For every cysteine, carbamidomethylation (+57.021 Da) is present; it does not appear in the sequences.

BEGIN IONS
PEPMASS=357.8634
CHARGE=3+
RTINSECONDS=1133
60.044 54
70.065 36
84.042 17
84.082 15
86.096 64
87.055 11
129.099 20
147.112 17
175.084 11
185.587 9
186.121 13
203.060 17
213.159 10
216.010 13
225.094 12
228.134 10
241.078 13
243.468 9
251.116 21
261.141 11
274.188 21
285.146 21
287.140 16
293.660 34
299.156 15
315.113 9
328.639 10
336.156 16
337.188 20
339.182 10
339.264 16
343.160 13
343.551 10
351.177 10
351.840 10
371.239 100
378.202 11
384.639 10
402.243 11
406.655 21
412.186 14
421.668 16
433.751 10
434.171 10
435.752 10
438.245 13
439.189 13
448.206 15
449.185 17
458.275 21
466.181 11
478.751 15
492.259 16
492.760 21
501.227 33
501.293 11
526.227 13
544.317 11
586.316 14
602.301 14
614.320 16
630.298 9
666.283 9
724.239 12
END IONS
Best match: AGKEDISPVR
Estimated probability: 80%
Fragment ions: 60.044 [immonium S] | 70.065 [immonium P] | 86.096 [immonium L/I] | 186.121 [y3 2+] | 251.116 [b5 2+] | 274.188 [y2] | 351.177 [b7 2+] | 371.239 [y3] | 458.275 [y4] | 492.259 [y9-NH3 2+] | 501.227 [b5] | 586.316 [a6] | 614.320 [b6]

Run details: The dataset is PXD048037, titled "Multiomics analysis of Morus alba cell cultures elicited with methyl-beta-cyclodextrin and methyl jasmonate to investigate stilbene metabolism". Species of origin: Morus alba. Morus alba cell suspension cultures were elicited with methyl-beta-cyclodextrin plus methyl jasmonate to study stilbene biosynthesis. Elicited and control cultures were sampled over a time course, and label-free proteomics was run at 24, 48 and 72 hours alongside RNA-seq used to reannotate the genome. Conditions of this sample: material: suspension culture cells; extract: total protein, phenol extraction, tryptic digest. Protease used: trypsin. Instrument = 6550 iFunnel Q-TOF LC/MS; fragmentation = CID.